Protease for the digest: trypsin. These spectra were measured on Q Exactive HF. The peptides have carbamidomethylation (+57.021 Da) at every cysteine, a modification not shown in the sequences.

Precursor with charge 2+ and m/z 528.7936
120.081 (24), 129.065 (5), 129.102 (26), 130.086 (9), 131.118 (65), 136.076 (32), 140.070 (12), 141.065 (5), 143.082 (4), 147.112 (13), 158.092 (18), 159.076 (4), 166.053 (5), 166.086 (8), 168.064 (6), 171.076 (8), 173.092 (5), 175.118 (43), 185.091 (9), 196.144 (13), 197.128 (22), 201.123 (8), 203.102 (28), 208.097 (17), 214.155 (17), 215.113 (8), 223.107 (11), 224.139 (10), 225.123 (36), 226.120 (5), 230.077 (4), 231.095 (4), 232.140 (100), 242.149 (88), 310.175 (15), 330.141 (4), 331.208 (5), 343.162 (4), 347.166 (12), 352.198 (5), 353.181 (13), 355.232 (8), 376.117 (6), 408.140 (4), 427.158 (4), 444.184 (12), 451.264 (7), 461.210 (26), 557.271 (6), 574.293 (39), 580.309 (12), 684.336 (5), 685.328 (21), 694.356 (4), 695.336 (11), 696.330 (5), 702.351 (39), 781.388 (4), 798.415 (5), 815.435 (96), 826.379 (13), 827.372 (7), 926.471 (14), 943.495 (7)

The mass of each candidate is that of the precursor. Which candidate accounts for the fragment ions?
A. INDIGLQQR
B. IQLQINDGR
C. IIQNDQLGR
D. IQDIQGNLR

IQLQINDGR, option B. The b and y ion matches total 3 for A, 10 for B, 5 for C and 4 for D.

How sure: firm
Interpreted peaks: y1-NH3 158.09; y1 175.12; a2 214.16; y2-NH3 215.11; b2-H2O 224.14; b2-NH3 225.12; int(ND) 230.08; y2 232.14; b2 242.15; y3-NH3 330.14; y6-NH3(2+) 343.16; y3 347.17; b3 355.23; y4-NH3 444.18; y4 461.21; y5-NH3 557.27; y5 574.29; y6-H2O 684.34; y6-NH3 685.33; y6 702.35; y7-NH3 798.42; y7 815.44; y8-NH3 926.47; y8 943.50